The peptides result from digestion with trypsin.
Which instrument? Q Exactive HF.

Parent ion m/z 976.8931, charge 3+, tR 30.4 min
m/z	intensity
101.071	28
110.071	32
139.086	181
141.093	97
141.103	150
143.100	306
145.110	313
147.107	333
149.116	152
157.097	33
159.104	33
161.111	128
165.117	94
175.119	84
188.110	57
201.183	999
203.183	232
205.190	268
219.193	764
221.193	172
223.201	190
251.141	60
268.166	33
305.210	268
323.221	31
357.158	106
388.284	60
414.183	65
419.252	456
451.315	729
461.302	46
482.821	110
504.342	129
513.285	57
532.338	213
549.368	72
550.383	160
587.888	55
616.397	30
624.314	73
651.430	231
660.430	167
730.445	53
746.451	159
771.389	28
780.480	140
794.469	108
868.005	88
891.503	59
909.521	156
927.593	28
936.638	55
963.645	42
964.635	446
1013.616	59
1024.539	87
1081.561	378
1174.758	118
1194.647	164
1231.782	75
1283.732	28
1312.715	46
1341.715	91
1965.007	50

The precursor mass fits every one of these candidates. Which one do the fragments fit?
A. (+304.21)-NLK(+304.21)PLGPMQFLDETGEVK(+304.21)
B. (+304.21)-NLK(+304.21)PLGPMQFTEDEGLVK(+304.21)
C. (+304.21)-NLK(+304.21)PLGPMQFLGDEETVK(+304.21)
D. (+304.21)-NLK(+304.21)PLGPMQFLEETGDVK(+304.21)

Answer: C
In terms of matched b and y ions, the counts are 17 for A, 16 for B, 21 for C and 17 for D.

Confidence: very high, 99%
Peak assignments: [(101.071, "Imm-Q"), (268.166, "internal PLG"), (305.210, "whole tag"), (357.158, "internal PMQ"), (419.252, "b1"), (451.315, "y1"), (482.821, "b3(2+)"), (504.342, "a2"), (532.338, "b2"), (550.383, "y2"), (587.888, "b5(2+)"), (616.397, "b6(2+)"), (624.314, "internal PLGPMQ"), (651.430, "y3"), (730.445, "b8(2+)"), (780.480, "y4"), (794.469, "b9(2+)"), (868.005, "b10(2+)"), (891.503, "y5-H2O"), (909.521, "y5"), (936.638, "a3"), (964.635, "b3"), (1024.539, "y6"), (1081.561, "y7"), (1174.758, "b5"), (1194.647, "y8"), (1231.782, "b6"), (1341.715, "y9"), (1965.007, "y15")]